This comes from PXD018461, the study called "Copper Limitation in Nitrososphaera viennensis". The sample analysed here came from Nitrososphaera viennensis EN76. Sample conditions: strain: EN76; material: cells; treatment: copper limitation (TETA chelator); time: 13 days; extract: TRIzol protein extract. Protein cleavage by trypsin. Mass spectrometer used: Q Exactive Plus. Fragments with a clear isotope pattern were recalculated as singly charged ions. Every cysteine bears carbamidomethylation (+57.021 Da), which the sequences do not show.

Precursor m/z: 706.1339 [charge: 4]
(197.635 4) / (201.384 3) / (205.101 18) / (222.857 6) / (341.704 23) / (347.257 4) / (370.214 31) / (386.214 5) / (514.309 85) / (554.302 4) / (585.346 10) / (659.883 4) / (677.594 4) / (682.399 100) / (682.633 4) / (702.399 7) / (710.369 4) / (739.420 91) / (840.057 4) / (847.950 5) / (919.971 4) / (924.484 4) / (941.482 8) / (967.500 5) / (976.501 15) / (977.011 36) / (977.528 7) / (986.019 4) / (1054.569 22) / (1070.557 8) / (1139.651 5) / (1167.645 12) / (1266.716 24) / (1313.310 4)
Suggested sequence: TMPRPTSIGLIVHFSGSTSLGPAPNRK (highly likely, 90%)
Calculated monoisotopic mass: 2820.5069 Da; Mass error: -0.1 ppm; Intensity explained: 87%; Bonds covered: 10 of 26; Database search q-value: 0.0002; Species: Nitrososphaera viennensis; Order taken from the database: T1-G9, F14-G16, S17-L20, P24-K27
Interpreted peaks:
682.399: y6
739.420: y7
514.309: y4
977.011: b19-17^2
370.214: y7^2
1266.716: b12
341.704: y6^2
1054.569: b10
205.101: a2
976.501: b19-18^2
1167.645: b11
585.346: y5
1070.557: b21^2
941.482: b9
702.399: b13^2
847.950: b16^2
1139.651: a11